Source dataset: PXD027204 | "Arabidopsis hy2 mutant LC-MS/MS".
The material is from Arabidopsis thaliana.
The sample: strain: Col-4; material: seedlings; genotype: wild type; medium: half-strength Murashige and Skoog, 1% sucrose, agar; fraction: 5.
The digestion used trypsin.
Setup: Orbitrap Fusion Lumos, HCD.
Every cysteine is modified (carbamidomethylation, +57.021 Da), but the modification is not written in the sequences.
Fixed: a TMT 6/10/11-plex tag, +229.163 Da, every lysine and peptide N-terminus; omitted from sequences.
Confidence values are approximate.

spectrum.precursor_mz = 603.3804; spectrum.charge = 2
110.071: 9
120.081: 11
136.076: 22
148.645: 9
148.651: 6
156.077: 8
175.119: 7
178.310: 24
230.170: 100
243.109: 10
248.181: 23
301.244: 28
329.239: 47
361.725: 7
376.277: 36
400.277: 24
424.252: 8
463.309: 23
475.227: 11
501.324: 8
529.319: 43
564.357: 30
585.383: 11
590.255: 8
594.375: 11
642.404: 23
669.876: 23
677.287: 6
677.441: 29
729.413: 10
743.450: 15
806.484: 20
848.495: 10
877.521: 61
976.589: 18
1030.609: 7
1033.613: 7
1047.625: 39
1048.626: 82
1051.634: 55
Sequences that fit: {"VAELTSK": 0.99}
Mods: only the fixed ones
Precursor error: +2.5 ppm
Share of listed intensity explained: 54%
Backbone bonds with an ion: 6 of 6
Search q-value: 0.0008
Residues the ladder does not order: none
Labelled peaks:
110.071: 9 (unassigned)
120.081: 11 (unassigned)
136.076: 22 (unassigned)
148.645: 9 (unassigned)
148.651: 6 (unassigned)
156.077: 8 (unassigned)
175.119: 7 (unassigned)
178.310: 24 (unassigned)
230.170: 100 (intact tag)
243.109: 10 (unassigned)
248.181: 23 (unassigned)
301.244: 28 (a1)
329.239: 47 (b1)
361.725: 7 (unassigned)
376.277: 36 (y1)
400.277: 24 (b2)
424.252: 8 (unassigned)
463.309: 23 (y2)
475.227: 11 (unassigned)
501.324: 8 (a3)
529.319: 43 (b3)
564.357: 30 (y3)
585.383: 11 (unassigned)
590.255: 8 (unassigned)
594.375: 11 (p-18^2+)
642.404: 23 (b4)
669.876: 23 (unassigned)
677.287: 6 (unassigned)
677.441: 29 (y4)
729.413: 10 (unassigned)
743.450: 15 (b5)
806.484: 20 (y5)
848.495: 10 (unassigned)
877.521: 61 (y6)
976.589: 18 (unassigned)
1030.609: 7 (unassigned)
1033.613: 7 (unassigned)
1047.625: 39 (unassigned)
1048.626: 82 (unassigned)
1051.634: 55 (unassigned)